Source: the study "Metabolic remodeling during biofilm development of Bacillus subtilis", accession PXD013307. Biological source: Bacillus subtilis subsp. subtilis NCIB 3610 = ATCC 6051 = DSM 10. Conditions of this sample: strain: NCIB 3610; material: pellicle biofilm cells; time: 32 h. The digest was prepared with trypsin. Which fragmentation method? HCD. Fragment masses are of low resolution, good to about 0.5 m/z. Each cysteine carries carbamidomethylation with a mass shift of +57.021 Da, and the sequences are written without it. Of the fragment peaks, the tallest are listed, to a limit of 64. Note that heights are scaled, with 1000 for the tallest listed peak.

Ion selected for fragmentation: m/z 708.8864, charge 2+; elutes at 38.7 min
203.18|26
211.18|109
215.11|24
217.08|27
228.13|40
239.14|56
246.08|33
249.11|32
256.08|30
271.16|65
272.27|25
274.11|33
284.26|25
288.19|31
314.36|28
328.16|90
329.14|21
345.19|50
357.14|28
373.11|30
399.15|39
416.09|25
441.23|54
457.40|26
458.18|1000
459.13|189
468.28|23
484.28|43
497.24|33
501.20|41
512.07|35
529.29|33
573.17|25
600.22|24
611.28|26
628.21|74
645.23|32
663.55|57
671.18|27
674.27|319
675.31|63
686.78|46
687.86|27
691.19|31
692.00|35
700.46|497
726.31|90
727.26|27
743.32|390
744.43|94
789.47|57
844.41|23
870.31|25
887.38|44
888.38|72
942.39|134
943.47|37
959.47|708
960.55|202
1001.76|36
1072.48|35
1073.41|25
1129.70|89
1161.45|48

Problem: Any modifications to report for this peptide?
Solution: The answer is no.

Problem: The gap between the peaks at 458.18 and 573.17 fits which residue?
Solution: A residue mass of 115.03, that of aspartate (D), matches the observed gap of 114.99.

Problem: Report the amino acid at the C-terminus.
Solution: Arginine, R.

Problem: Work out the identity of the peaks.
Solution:
y(2)	288.19
y(3)	345.19
y(4)	458.18
y(5)	573.17
y(6)	674.27
y(7)	789.47
y(8)	888.38
y(10)	1161.45
b(2)	256.08
b(3)	416.09
b(4)	529.29
b(5)	628.21
b(6)	743.32
b(7)	844.41
b(8)	959.47
b(9)	1072.48
b(10)	1129.70
y(2)-NH3	271.16
y(3)-NH3	328.16
y(4)-NH3	441.23
y(8)-H2O	870.31
b(2)-NH3	239.14
b(3)-NH3	399.15
b(4)-NH3	512.07
b(5)-NH3	611.28
b(6)-NH3	726.31
b(8)-NH3	942.39
a(2)	228.13
a(5)	600.22
y(4) isotope	459.13
y(6) isotope	675.31
b(6)-NH3 isotope	727.26
b(6) isotope	744.43
b(8)-NH3 isotope	943.47
b(8) isotope	960.55
b(9) isotope	1073.41

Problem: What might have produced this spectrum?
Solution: RVCLVDTDIGLR, 99%

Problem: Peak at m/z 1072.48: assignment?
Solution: You are looking at b(9) at m/z 1072.48, which corresponds to the first 9 residues (RVCLVDTDI), charge 1+.

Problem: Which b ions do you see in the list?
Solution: b2, b3, b4, b5, b6, b7, b8, b9 and b10.